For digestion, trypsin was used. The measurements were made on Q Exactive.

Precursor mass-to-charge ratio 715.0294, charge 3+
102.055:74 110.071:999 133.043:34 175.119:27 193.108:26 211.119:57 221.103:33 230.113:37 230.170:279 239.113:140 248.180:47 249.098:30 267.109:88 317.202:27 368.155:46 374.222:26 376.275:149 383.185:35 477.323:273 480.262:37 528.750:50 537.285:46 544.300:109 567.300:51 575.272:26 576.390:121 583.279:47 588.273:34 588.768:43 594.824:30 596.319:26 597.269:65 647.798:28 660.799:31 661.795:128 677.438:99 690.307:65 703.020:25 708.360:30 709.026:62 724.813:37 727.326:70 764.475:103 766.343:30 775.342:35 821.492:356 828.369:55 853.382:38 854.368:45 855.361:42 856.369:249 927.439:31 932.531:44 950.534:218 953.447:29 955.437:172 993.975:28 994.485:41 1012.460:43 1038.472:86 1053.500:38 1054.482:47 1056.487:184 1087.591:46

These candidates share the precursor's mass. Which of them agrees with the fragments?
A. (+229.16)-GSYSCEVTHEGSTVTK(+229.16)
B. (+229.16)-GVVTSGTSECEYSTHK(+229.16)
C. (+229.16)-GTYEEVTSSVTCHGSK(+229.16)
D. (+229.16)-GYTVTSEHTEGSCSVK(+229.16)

The answer is A. b and y ion matches: 19 for A, 1 for B, 1 for C and 1 for D.

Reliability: 99%
Fragment matches: 102.055 is imm E, 110.071 is imm H, 211.119 is internal-TH-CO, 221.103 is internal-TH-H2O, 230.170 is tag ion, 239.113 is internal-TH, 249.098 is internal-HE-H2O, 267.109 is internal-HE, 368.155 is internal-THE, 374.222 is b2, 376.275 is y1, 477.323 is y2, 537.285 is b3, 544.300 is y8²⁺, 576.390 is y3, 588.273 is b9-H2O²⁺, 594.824 is y9²⁺, 597.269 is b9²⁺, 661.795 is b10²⁺, 677.438 is y4, 690.307 is b11²⁺, 709.026 is p-H2O³⁺, 724.813 is b12-H2O²⁺, 727.326 is b5, 764.475 is y5, 775.342 is b13-H2O²⁺, 821.492 is y6, 828.369 is a6, 856.369 is b6, 927.439 is a7, 932.531 is y7-H2O, 950.534 is y7, 955.437 is b7, 1038.472 is b8-H2O, 1056.487 is b8, 1087.591 is y8